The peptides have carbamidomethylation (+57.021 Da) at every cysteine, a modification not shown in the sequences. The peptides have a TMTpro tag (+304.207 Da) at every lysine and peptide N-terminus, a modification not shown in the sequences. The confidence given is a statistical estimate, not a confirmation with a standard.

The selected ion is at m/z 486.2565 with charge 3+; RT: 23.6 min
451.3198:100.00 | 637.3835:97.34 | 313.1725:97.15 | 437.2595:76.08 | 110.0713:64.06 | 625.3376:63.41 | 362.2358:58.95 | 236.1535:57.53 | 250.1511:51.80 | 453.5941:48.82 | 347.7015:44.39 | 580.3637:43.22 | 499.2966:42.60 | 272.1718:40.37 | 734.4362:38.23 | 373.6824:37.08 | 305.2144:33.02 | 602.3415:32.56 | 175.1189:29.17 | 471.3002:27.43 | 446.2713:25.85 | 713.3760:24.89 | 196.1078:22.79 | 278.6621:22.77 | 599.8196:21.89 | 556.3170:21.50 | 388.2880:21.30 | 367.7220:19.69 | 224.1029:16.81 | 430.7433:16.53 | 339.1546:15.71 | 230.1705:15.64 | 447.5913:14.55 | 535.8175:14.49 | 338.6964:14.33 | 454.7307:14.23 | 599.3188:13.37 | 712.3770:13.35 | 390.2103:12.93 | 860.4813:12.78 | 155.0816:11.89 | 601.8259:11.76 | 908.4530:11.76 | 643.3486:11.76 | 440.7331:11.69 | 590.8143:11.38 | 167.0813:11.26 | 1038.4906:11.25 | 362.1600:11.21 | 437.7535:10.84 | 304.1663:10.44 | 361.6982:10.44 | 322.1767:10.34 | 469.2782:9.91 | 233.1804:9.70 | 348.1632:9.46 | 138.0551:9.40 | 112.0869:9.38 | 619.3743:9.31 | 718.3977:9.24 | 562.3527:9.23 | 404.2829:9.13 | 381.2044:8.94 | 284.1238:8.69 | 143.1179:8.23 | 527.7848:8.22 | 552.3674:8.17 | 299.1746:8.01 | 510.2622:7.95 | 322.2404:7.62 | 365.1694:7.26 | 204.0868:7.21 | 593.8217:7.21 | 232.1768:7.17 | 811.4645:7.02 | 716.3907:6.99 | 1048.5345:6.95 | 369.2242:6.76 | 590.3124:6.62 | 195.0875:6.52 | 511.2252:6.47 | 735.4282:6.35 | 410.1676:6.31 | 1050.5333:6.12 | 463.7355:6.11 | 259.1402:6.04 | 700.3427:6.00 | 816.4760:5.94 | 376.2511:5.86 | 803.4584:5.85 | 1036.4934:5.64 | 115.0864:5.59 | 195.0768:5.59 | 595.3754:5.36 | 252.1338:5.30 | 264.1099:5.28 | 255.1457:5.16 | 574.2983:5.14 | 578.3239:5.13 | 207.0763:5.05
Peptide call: GHGS[Phospho]PGEK (0.90)
Chemical formula: C47[13C]14H100N13[15N]4O21P
Matched intensity: 51%
Cleavages seen: 7 of 7
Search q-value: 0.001
Protein: NGFI-A-binding protein 2 (NAB2, Q15742)
Protein's organism: Homo sapiens
Measured neutral mass: 1455.748 Da
Cleavage: one end was not made by the enzyme
Stretches of unproven order: none
Peak annotations: 451.3198 is y1 | 637.3835 is y3 | 313.1725 is b4-H3PO4(2+) | 110.0713 is H immonium | 625.3376 is b4-H3PO4 | 362.2358 is b1 | 250.1511 is b2(2+) | 453.5941 is p-H3PO4(3+) | 580.3637 is y2 | 499.2966 is b2 | 734.4362 is y4 | 305.2144 is tag ion | 471.3002 is a2 | 278.6621 is b3(2+) | 556.3170 is b3 | 367.7220 is y4(2+) | 430.7433 is y6-H3PO4(2+) | 454.7307 is b7-H3PO4(2+) | 390.2103 is b6-H3PO4(2+) | 860.4813 is y6-H3PO4 | 155.0816 is int. PG | 908.4530 is b7-H3PO4 | 362.1600 is b4(2+) | 361.6982 is b5-H3PO4(2+) | 619.3743 is y3-H2O | 562.3527 is y2-H2O | 284.1238 is int. PGE | 195.0875 is int. HG | 803.4584 is y5-H3PO4

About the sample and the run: This sample is of Homo sapiens origin. Experimental condition: strain: HEC-50B; material: cells; time: 12 days culture; extract: phosphopeptides (Fe-NTA enrichment); mixed conditions: wild type and MAPK14 knockout, 2D monolayer and 3D spheroid; fraction: 4. Proteolysis: trypsin. Instrument and fragmentation method: Orbitrap Exploris 480, HCD.